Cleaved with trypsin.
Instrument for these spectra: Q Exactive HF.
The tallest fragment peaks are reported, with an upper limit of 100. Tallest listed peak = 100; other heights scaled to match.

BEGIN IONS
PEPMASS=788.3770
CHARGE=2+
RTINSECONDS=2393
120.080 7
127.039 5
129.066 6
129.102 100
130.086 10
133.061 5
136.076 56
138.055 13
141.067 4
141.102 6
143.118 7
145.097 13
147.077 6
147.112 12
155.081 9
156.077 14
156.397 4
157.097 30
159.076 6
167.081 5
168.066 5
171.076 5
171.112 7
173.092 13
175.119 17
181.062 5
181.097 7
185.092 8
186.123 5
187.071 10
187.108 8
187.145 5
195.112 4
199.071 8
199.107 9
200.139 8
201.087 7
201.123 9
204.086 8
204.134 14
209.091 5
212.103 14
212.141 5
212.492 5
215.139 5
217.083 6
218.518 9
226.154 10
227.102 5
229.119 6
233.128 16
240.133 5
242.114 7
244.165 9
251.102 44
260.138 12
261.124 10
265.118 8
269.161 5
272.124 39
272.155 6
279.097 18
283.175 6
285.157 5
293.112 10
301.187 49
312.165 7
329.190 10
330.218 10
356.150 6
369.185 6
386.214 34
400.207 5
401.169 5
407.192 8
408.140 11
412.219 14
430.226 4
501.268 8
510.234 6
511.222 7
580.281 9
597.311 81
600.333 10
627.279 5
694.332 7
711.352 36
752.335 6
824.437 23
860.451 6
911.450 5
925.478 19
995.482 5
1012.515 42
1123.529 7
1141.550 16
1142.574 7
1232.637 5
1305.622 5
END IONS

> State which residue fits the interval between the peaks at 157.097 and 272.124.
Between the peaks lies a gap of 115.027, matching aspartate (D), for which the residue mass is 115.027.

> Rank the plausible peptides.
GVDYESTLNPNGPGR
Match probability: 99%

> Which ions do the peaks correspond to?
129.10 (a(2)) | 136.08 (Imm-Y) | 155.08 (internal GP) | 157.10 (b(2)) | 175.12 (y(1)) | 187.15 (internal TL-CO) | 199.07 (internal ES-H2O) | 212.10 (internal NP) | 215.14 (internal TL) | 217.08 (internal ES) | 251.10 (internal DY-CO) | 265.12 (internal YE-CO) | 272.12 (b(3)) | 279.10 (internal DY) | 293.11 (internal YE) | 312.17 (y(3)-NH3) | 329.19 (y(3)) | 369.19 (y(4)-NH3) | 386.21 (y(4)) | 408.14 (internal DYE) | 580.28 (y(6)-NH3) | 597.31 (y(6)) | 694.33 (y(7)-NH3) | 711.35 (y(7)) | 824.44 (y(8)) | 925.48 (y(9)) | 995.48 (y(10)-NH3) | 1012.52 (y(10)) | 1141.55 (y(11))